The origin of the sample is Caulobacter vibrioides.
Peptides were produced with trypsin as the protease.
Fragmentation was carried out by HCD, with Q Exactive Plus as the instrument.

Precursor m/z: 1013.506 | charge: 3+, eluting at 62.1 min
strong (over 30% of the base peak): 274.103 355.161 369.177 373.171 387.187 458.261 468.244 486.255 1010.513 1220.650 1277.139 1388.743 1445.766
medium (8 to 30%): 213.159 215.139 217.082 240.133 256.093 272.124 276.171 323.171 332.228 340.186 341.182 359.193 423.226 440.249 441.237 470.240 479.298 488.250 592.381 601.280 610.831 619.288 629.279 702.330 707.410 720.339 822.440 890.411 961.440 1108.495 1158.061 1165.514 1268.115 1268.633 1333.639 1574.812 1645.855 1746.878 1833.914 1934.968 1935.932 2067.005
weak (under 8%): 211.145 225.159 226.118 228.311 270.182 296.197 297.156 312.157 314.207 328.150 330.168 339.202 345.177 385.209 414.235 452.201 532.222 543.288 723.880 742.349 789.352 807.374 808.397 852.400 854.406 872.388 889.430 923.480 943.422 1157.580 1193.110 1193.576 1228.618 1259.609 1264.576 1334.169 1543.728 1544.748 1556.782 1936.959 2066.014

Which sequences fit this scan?
1) VGDTLPAATFMTSTAEGPAPISTDDIFKGK (99%)

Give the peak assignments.
332.228  y3
479.298  y4
592.381  y5
707.410  y6
822.440  y7
923.480  y8
1010.513  y9
1220.650  y11
610.831  y11++
1388.743  y13
1445.766  y14
1574.812  y15
1645.855  y16
1746.878  y17
1833.914  y18
1934.968  y19
2066.014  y20
1157.580  y22++
1228.618  y24++
1277.139  y25++
272.124  b3
373.171  b4
486.255  b5
1556.782  y15-H2O
1268.115  y25-H2O++
1268.633  y25-NH3++
355.161  b4-H2O
468.244  b5-H2O
345.177  a4
458.261  a5
211.145  int(LP)
215.139  int(TL)
217.082  int(DT)
226.118  int(GPA)
240.133  int(PAA)
256.093  int(GDT-H2O)
274.103  int(GDT)
276.171  int(FK)
312.157  int(DTL-H2O)
323.171  int(GPAP)
330.168  int(DTL)
341.182  int(PAAT)
387.187  int(GDTL)
488.250  int(PAATF)
619.288  int(PAATFM)
629.279  int(PISTDD)
2067.005  y20 isotope

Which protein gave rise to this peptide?
Glutathione-dependent peroxiredoxin (CCNA_03505, A0A0H3CD91), residues 5 to 34.